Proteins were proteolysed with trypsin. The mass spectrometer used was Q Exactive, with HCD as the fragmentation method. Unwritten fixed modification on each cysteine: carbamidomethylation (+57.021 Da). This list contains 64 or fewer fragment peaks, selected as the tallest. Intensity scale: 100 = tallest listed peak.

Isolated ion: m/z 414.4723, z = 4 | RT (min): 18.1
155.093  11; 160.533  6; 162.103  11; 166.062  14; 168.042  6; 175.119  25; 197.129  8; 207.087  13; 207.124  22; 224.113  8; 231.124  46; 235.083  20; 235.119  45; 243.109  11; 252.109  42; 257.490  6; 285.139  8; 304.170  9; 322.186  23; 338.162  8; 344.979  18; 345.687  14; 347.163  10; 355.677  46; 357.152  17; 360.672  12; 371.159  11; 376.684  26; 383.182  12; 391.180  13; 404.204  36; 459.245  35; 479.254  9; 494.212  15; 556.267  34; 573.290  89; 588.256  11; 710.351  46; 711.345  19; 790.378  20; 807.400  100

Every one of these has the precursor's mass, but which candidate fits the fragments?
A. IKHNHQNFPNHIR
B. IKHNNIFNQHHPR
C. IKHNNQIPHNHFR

C (IKHNNQIPHNHFR). Count of matched b and y ions: 1 for A, 2 for B and 9 for C.

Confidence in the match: 0.99
Peak assignments:
y1: 175.12
int. PH-CO: 207.12
int. HN-CO: 224.11
int. PH: 235.12
int. NQ: 243.11
int. HN: 252.11
b5 2+: 304.17
y2: 322.19
y5-NH3 2+: 347.16
y5 2+: 355.68
int. NNQ: 357.15
y6 2+: 404.20
y3: 459.25
int. HNNQ: 494.21
y4-NH3: 556.27
y4: 573.29
y5: 710.35
y6-NH3: 790.38
y6: 807.40